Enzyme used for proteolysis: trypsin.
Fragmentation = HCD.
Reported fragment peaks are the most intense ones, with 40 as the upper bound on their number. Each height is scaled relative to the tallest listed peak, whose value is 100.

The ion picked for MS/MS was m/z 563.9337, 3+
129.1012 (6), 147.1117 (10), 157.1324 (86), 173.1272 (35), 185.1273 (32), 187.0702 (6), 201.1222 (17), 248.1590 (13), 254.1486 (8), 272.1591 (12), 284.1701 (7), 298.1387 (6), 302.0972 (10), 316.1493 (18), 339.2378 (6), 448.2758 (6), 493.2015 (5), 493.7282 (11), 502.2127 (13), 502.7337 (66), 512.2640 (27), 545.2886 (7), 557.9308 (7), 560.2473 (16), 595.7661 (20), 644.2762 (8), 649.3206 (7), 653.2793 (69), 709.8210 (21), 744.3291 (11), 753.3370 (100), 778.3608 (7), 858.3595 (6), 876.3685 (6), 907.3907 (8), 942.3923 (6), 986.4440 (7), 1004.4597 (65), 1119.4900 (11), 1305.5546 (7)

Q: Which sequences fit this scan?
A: ALSLDADPEEHPMHK (prob. 0.99)

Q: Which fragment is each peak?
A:
ion	m/z
y1	147.1117
y2	284.1701
y4	512.2640
y5	649.3206
y6	778.3608
y8	1004.4597
y8^2	502.7337
y9	1119.4900
y9^2	560.2473
y10^2	595.7661
y11	1305.5546
y11^2	653.2793
y12^2	709.8210
y13^2	753.3370
b2	185.1273
b3	272.1591
y1-H2O	129.1012
y8-H2O	986.4440
y8-H2O^2	493.7282
y11-H2O^2	644.2762
y13-H2O^2	744.3291
b3-H2O	254.1486
a2	157.1324
parent-H2O^3	557.9308
internal-LS-CO	173.1272
internal-DA	187.0702
internal-LS	201.1222
internal-SLD-H2O	298.1387
internal-DAD	302.0972
internal-SLD	316.1493
internal-PEEH	493.2015

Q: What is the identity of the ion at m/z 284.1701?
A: The signal at m/z 284.1701 is annotated y2: the last 2 residues (HK), charge 1+.